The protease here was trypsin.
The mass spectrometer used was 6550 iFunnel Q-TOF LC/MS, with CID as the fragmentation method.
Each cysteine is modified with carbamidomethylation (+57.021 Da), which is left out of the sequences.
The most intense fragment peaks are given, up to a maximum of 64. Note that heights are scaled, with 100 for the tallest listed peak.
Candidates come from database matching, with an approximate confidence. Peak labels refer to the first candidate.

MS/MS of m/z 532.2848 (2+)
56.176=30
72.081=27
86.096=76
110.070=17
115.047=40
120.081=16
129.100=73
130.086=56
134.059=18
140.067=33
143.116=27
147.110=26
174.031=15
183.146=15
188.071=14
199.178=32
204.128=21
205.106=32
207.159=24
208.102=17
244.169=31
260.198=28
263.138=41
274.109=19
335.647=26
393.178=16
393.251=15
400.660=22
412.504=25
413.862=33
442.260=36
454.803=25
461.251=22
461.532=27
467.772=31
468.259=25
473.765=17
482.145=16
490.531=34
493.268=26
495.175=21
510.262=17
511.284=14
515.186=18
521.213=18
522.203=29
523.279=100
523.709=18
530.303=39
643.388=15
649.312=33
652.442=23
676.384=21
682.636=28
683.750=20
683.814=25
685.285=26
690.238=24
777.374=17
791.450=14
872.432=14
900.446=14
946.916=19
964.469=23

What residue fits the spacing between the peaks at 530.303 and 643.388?
The step is 113.085; leucine or isoleucine (L/I) has residue mass 113.084 and matches it.

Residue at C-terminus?
Lysine [K].

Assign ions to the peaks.
72.08: imm(V)
86.10: imm(L/I)
110.07: imm(H)
120.08: imm(F)
129.10: y1-H2O
130.09: y1-NH3
147.11: y1
274.11: b3
393.25: y3
523.28: precursor-H2O^2
530.30: y4
643.39: y5

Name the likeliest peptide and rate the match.
ESGFLHFVK (0.99)

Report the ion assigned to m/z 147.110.
At m/z 147.110 the ion is y1, which denotes the last residue (K), charge 1+.

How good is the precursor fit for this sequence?
Calc. m/z 532.2822, error +4.9 ppm.

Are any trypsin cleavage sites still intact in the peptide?
Zero.

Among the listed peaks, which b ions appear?
b3.